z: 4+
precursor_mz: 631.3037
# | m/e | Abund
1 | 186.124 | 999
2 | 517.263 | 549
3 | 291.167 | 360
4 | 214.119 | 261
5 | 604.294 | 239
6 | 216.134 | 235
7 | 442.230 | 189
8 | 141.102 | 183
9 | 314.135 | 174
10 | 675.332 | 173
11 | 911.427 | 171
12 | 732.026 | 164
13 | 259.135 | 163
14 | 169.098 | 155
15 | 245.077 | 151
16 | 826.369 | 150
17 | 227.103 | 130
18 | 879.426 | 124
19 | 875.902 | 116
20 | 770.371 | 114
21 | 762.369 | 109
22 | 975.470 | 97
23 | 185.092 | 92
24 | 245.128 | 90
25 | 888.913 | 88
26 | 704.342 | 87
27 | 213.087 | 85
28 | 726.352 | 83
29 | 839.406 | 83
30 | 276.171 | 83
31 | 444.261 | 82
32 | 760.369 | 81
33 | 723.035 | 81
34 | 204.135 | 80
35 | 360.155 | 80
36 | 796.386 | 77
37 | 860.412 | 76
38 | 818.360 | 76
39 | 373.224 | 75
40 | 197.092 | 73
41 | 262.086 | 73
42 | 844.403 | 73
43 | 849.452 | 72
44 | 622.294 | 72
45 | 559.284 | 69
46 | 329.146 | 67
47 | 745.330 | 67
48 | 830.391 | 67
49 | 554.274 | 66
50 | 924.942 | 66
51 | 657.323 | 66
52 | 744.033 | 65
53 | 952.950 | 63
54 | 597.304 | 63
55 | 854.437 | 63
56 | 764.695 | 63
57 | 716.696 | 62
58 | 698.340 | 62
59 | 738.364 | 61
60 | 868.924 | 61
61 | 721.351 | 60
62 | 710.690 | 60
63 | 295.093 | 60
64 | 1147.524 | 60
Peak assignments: 204.135: y2 +KG, 291.167: y3 +S, 517.263: y5 +PE, 259.135: y5++, 604.294: y6 +S, 675.332: y7 +A, 860.412: y9 +GQ, 826.369: y16++, 875.902: y17++ +V, 911.427: y18++ +A, 975.470: y19++ +K, 732.026: y21+++ +PF, 770.371: y22+++ +D, 214.119: b2 +NV, 329.146: b3 +D, 657.323: y7-H2O, 879.426: y18-CH4SO++, 197.092: b2-NH3, 854.437: b8-NH3, 186.124: a2, 185.092: int SP, 213.087: int DP, 216.134: int SK, 227.103: int PE, 245.128: int PF, 276.171: int FK, 314.135: int SPE, 360.155: int DPF, 373.224: int PFK, 442.230: int PESK, 444.261: int PFKA
Interpretation: NVDPFKAVDTNRASM[Oxidation]GQASPESKG
Probability: 0.99
Other contenders: none close
Monoisotopic mass: 2521.1867 Da
Explained intensity: 67%
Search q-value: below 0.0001
From protein: Plexin domain-containing protein 2 (Plxdc2, Q9DC11)
Residues: 68-91
Protein's organism: Mus musculus

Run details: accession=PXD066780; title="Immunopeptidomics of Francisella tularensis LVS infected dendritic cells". Proteolytic digestion was not part of the sample preparation. The instrument in this experiment was Q Exactive.